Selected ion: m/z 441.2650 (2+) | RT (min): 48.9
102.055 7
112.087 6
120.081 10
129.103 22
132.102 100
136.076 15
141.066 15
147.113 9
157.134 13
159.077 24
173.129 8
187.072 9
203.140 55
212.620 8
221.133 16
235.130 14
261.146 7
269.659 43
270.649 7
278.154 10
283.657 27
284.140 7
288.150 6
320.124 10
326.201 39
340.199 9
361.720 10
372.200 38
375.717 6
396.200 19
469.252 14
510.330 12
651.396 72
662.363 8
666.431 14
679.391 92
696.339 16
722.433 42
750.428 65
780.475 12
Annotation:
ion	m/z
y1 +L	132.102
y2 +A	203.140
y5 +PPL	510.330
y6 +R	666.431
y7 +N	780.475
b3 +TNR	372.200
b4 +P	469.252
b4 2+	235.130
b5 2+ +P	283.657
b6 +L	679.391
b6 2+	340.199
b7 +A	750.428
b7 2+	375.717
b6-NH3	662.363
a6	651.396
a7	722.433
imm R-NH3	112.087
Proposed peptide: TNRPPLAL (confidence 0.99)
Elemental formula: C39H68N12O11
Error: +2.7 ppm
Intensity explained: 64%
Bonds covered: 7 of 7
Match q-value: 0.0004
Source protein: Ribosomal protein L18 (rpl18, Q6DGL0)
Organism: Danio rerio
Precursor neutral mass: 880.515 Da

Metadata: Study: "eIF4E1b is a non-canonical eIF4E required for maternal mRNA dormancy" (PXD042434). This sample is of Danio rerio origin. The peptides result from digestion with trypsin. Note that fragmentation was by HCD.